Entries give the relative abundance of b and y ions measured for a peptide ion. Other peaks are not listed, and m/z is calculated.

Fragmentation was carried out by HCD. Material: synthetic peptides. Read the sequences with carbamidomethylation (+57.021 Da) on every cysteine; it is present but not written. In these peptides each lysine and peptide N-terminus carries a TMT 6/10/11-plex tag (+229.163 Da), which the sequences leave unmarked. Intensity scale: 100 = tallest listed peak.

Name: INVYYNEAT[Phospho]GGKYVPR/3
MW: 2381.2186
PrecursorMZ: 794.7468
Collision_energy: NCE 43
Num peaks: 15
175.119 33 y1
186.124 32 y3^2+
272.172 42 y2
343.254 50 b1
371.240 11 y3
457.297 100 b2
474.795 3 y6^2+
503.306 17 y7^2+
534.303 8 y4
556.366 79 b3
719.429 53 b4
882.492 16 b5
996.535 11 b6
1005.604 8 y7
1125.578 5 b7

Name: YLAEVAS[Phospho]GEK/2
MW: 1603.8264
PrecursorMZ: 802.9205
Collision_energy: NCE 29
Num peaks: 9
376.276 100 y1
393.234 76 b1
505.318 16 y2
506.318 57 b2
562.340 40 y3
577.355 37 b3
706.397 72 b4
805.466 44 b5
876.503 37 b6

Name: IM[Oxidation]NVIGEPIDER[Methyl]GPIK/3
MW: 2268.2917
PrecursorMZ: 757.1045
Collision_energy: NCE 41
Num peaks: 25
293.710 3 y3^2+
343.254 29 b1
376.276 29 y1
407.279 15 y5^2+
471.800 100 y6^2+
489.360 5 y2
490.290 4 b2
529.314 4 y7^2+
586.413 16 y3
604.333 9 b3
634.382 27 y9^2+
643.434 42 y4
703.401 7 b4
727.414 8 y11^2+
783.956 8 y12^2+
813.551 2 y5
816.485 5 b5
833.490 2 y13^2+
873.507 3 b6
890.512 3 y14^2+
942.593 10 y6
1002.549 5 b7
1267.757 9 y9
1453.821 7 y11
1566.905 4 y12

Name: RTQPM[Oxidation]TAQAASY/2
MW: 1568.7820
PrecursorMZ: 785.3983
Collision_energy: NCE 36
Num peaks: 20
182.081 28 y1
269.113 37 y2
340.150 3 y3
386.271 6 b1
411.187 1 y4
480.760 13 b6^2+
487.319 3 b2
516.279 27 b7^2+
580.308 100 b8^2+
615.378 25 b3
615.827 60 b9^2+
651.345 27 b10^2+
694.861 12 b11^2+
712.430 3 b4
859.466 3 b5
960.513 4 b6
1031.551 9 b7
1159.609 7 b8
1230.646 4 b9
1301.683 3 b10

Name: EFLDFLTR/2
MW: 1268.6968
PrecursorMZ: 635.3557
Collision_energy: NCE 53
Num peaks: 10
175.119 100 y1
276.167 15 y2
359.213 89 b1
389.251 6 y3
506.281 49 b2
536.319 24 y4
619.365 14 b3
651.346 2 y5
734.392 60 b4
764.430 1 y6

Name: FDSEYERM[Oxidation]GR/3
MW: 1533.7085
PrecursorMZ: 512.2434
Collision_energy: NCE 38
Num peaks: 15
175.119 18 y1
232.140 24 y2
268.142 9 y4^2+
377.239 13 b1
379.176 4 y3
414.195 13 y6^2+
492.266 100 b2
522.232 21 y8^2+
578.777 12 b7^2+
579.298 57 b3
664.320 4 y5
680.806 6 b9^2+
708.340 85 b4
871.404 13 b5
1000.446 10 b6

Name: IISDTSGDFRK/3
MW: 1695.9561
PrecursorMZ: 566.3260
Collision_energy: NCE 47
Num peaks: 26
266.692 6 y2^2+
340.226 100 y3^2+
343.254 92 b1
376.276 79 y1
426.250 1 y5^2+
456.338 31 b2
469.766 1 y6^2+
520.290 13 y7^2+
532.377 2 y2
543.370 16 b3
577.804 1 y8^2+
621.320 3 y9^2+
658.397 47 b4
677.862 4 y10^2+
679.445 17 y3
759.445 6 b5
846.477 2 b6
851.494 1 y5
903.498 2 b7
938.526 2 y6
1018.525 8 b8
1039.573 4 y7
1154.600 2 y8
1165.594 1 b9
1241.632 4 y9
1354.716 2 y10